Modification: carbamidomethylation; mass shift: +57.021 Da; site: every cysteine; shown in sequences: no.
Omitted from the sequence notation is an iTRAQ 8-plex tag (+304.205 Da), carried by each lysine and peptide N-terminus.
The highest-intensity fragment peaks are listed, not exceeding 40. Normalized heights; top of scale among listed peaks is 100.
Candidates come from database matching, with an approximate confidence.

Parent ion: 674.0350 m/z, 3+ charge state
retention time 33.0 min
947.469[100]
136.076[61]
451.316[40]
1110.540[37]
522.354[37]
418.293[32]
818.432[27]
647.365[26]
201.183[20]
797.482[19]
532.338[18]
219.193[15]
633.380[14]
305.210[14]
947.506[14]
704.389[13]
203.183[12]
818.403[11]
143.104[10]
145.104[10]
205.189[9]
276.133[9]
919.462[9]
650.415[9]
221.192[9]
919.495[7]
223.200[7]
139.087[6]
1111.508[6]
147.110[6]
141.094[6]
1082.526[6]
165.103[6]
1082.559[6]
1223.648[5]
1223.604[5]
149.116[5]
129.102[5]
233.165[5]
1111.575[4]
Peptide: LNDGNEYLFQAK
Certainty: near certain
Mods: only the fixed ones; Chemical formula: C77[13C]14H142N22[15N]2O27; Precursor mass error: -2.7 ppm; Matched intensity: 70%; Bond coverage: 11 of 11; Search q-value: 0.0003; Source protein: Spectrin beta chain (SPTBN1, A0ABI7VQT8)
Peak identities: Imm-Y at 136.076, int(FQ) at 276.133, intact tag at 305.210, b1 at 418.293, y1 at 451.316, y2 at 522.354, b2 at 532.338, y3-NH3 at 633.380, b3 at 647.365, y3 at 650.415, b4 at 704.389, y4 at 797.482, b5 at 818.432, b6 at 947.469, b7 at 1110.540, b8 at 1223.604

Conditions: Sample organism: Felis catus. The sample: time: 7 days post-infection. Proteins were cut into peptides with trypsin. The mass spectrometer used for acquisition was TripleTOF 5600.